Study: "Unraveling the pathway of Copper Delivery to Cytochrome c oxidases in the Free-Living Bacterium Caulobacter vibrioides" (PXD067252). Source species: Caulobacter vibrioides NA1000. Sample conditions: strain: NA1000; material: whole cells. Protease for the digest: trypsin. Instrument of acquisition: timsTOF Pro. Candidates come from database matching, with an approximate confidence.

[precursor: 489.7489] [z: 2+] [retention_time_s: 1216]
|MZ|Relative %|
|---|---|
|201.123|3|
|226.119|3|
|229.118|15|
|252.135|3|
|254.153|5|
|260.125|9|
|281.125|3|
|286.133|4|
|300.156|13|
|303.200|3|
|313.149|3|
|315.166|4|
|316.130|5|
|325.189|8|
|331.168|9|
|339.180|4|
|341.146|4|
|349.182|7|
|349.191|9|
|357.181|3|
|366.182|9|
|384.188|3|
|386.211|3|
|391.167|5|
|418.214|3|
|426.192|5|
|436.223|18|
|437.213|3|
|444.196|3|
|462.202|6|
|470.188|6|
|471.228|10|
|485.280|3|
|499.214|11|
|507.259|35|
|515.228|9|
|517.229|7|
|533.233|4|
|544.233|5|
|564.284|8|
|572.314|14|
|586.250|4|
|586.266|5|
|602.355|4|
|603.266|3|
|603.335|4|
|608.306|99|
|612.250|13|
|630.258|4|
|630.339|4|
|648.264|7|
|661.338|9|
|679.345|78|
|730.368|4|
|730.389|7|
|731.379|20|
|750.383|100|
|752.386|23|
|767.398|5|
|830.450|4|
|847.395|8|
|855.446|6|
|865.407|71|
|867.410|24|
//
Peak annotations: 201.123 is a_2+, 229.118 is b_2+, 260.125 is int(TAS), 300.156 is b_3+, 315.166 is int(AATA), 331.168 is y_7-H2O++, 349.191 is y_3+, 391.167 is int(TASM), 418.214 is y_4-H2O+, 436.223 is y_4+, 507.259 is y_5+, 608.306 is y_6+, 661.338 is y_7-H2O+, 679.345 is y_7+, 750.383 is y_8+, 847.395 is y_9-H2O+, 865.407 is y_9+
Putative peptide: LDAATASMAK
Est. probability: 99%
PTMs: none
Elemental formula: C40H71N11O15S
Precursor error: -2.0 ppm
Share of listed intensity explained: 61%
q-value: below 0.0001
From protein: Acyl-[acyl-carrier-protein] dehydrogenase MbtN (CCNA_00077, A0A0H3C2N9)
Protein's organism: Caulobacter vibrioides
Measured neutral mass: 977.483 Da
Stretches of unproven order: M8-K10